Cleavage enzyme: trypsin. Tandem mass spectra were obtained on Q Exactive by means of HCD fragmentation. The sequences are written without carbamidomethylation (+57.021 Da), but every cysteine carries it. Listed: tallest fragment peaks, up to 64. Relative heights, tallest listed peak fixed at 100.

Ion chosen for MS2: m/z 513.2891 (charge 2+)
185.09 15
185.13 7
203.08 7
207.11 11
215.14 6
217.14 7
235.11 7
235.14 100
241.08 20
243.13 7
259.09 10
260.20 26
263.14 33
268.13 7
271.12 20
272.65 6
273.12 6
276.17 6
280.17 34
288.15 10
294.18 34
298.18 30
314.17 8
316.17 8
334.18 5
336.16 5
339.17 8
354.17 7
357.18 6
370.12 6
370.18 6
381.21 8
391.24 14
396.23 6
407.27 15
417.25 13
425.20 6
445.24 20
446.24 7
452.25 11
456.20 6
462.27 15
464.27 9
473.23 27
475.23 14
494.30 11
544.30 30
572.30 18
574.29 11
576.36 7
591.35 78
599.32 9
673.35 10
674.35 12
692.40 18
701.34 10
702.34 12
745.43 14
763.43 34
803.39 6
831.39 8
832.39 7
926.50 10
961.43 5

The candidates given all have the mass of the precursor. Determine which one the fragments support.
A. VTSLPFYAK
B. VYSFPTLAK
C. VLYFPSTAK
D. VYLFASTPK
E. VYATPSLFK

(E)
Matched b and y ions by option: 2 for A, 3 for B, 1 for C, 3 for D and 9 for E.

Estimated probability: 0.99
What each peak is:
- 235.14: a2
- 263.14: b2
- 276.17: y2-H2O
- 280.17: int(PSL-H2O)
- 294.18: y2
- 298.18: int(PSL)
- 334.18: b3
- 336.16: int(YAT)
- 357.18: int(ATPS)
- 407.27: y3
- 445.24: int(PSLF)
- 494.30: y4
- 591.35: y5
- 692.40: y6
- 745.43: y7-H2O
- 763.43: y7
- 926.50: y8
Looks chimeric with: MRQGVEEELAMLK, 3+, precursor 511.93. Ions: y2 260.20, b2 288.15, y3 391.24, y4 462.27, b4 473.23, b5 572.30, b6 701.34